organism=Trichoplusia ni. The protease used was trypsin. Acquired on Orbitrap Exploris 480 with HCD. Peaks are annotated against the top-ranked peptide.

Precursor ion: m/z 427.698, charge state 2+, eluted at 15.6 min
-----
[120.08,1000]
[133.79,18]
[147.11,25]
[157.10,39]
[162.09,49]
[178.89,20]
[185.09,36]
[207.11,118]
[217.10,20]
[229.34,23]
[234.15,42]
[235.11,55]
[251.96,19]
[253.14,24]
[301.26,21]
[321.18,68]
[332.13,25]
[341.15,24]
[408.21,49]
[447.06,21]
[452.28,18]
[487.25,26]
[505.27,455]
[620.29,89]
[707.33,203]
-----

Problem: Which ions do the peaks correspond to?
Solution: 120.08 [imm. F] | 147.11 [y(1)] | 157.10 [internal PS-CO] | 185.09 [internal PS] | 207.11 [a(2)] | 217.10 [b(2)-H2O] | 234.15 [y(2)] | 235.11 [b(2)] | 253.14 [y(5)^2] | 321.18 [y(3)] | 332.13 [b(3)-H2O] | 408.21 [y(4)] | 487.25 [y(5)-H2O] | 505.27 [y(5)] | 620.29 [y(6)] | 707.33 [y(7)]

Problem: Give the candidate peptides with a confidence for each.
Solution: FSDPSSSK
ID confidence: secure